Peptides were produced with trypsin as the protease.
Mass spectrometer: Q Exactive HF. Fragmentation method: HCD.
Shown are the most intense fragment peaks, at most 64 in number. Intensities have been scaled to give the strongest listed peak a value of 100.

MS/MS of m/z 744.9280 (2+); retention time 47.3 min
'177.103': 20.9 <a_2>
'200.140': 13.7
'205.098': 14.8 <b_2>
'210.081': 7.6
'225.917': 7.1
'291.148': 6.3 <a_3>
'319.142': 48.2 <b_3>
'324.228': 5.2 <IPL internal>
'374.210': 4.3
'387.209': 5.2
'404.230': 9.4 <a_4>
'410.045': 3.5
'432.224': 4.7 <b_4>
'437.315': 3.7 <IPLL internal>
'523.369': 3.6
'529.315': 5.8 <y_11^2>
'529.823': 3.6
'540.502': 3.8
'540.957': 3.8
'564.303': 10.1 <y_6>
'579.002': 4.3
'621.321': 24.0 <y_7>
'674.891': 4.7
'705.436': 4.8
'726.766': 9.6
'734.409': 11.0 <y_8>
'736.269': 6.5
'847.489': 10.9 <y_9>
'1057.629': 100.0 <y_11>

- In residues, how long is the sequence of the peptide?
  15 residues.

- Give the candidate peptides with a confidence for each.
  GFNIPLLIGGATTSK (99%)

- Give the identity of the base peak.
  m/z 1057.629 is assigned as y_11, that is, the last 11 residues (PLLIGGATTSK), charge 1+.

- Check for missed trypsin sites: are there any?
  It has none.

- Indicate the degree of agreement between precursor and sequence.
  Calculated m/z: 744.9247; error: +4.5 ppm.

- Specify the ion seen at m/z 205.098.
  The peak at m/z 205.098 is assigned to b_2, which represents the first 2 residues (GF), charge 1+.